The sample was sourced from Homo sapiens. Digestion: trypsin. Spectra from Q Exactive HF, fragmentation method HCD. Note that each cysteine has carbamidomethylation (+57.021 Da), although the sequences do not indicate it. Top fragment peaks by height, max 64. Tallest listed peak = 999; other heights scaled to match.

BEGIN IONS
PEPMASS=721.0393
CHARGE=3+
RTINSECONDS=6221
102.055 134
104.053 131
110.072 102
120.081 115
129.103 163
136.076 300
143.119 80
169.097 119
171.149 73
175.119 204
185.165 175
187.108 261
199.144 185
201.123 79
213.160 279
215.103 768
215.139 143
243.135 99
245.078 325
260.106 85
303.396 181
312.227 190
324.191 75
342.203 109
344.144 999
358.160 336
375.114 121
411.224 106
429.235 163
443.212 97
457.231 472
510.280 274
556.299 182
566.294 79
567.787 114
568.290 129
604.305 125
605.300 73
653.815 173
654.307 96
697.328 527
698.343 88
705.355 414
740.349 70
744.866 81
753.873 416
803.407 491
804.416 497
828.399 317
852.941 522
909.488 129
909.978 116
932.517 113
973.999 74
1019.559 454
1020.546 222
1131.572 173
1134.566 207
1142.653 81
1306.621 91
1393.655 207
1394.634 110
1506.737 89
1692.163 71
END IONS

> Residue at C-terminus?
R, arginine.

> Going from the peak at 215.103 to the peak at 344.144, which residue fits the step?
They sit 129.041 apart, and that matches glutamate (E) (residue mass 129.043).

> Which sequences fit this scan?
VDEIVVLSGDN[Deamidated]SKVTSEVNR (confidence 99%)

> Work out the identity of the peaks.
ion	m/z
Imm-E	102.055
internal VV-CO	171.149
y(1)	175.119
internal IV-CO	185.165
a(2)	187.108
internal VV	199.144
internal LS	201.123
internal IV	213.160
b(2)	215.103
internal EI-CO	215.139
internal EI	243.135
internal DE	245.078
internal IVV	312.227
internal EIV-H2O	324.191
internal EIV	342.203
b(3)	344.144
internal DEI	358.160
internal SGDN[Deamidated]	375.114
a(4)	429.235
b(4)	457.231
y(9)^2+	510.280
b(5)	556.299
y(10)^2+	567.787
y(10)^2+ 13C	568.290
y(5)	604.305
y(12)^2+	653.815
y(13)^2+	697.328
y(6)	705.355
y(14)-H2O^2+	744.866
y(14)^2+	753.873
y(15)^2+	803.407
y(7)	804.416
y(16)^2+	852.941
y(17)^2+	909.488
y(8)	932.517
y(18)^2+	973.999
y(9)	1019.559
y(10)	1134.566
y(12)	1306.621
y(13)	1393.655
y(14)	1506.737

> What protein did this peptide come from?
Flotillin-2 (FLOT2, Q14254), residues 378 to 397.

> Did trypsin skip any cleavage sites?
The chain stayed uncut after K13, which makes 1.